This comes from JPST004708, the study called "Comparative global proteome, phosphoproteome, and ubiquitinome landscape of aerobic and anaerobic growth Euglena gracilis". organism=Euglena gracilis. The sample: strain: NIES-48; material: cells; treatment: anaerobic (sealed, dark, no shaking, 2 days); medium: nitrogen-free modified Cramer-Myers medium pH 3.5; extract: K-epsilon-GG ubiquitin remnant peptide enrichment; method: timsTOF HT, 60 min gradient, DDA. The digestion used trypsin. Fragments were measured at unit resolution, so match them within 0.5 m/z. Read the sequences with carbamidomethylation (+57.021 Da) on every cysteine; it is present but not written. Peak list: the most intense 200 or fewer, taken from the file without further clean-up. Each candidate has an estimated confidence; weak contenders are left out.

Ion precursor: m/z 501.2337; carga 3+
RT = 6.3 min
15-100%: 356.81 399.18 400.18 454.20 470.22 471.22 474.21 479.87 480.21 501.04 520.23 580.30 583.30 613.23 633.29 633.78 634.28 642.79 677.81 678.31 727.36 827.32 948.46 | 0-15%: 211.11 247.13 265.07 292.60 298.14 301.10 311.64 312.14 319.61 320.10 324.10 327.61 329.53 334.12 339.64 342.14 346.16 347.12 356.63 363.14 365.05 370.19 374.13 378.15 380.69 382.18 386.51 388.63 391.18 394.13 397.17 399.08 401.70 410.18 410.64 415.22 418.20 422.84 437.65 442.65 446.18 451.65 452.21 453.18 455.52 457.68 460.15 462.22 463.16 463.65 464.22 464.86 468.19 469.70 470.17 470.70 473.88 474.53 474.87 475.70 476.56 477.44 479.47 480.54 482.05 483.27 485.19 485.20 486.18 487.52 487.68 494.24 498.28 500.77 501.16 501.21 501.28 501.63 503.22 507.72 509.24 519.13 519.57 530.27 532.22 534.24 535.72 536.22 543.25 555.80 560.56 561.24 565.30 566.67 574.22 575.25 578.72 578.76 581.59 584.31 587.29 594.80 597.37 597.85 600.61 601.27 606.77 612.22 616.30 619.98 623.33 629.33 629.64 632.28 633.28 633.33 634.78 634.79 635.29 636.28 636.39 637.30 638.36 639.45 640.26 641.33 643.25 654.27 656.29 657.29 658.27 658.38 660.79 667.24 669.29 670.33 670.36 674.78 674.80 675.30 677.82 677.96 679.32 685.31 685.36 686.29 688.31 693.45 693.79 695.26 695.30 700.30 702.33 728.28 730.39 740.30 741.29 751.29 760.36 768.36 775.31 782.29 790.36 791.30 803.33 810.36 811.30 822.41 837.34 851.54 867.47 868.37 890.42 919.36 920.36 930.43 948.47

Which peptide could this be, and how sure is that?
1. M(ox)AQAHGYGSIASHR	0.99

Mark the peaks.
  470.22 y4
  727.36 y7
  633.78 y12-H2O^2 or y12-NH3^2
  399.18 y3
  583.30 y5
  919.36 b9
  890.42 y8
  728.28 y7 M+1
  347.12 b3
  920.36 b9 M+1
  584.31 y5 M+1
  312.14 y2
  775.31 b7
  418.20 b4
  612.22 b6
  565.30 y5-H2O

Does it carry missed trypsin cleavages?
None were missed.

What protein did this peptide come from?
phosphopyruvate hydratase (eno29, Q9LEK6), residues 414 to 427.

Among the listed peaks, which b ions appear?
b3, b4, b6, b7 and b9.

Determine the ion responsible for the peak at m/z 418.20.
m/z 418.20 corresponds to b4, i.e. the first 4 residues (MAQA), charge 1+.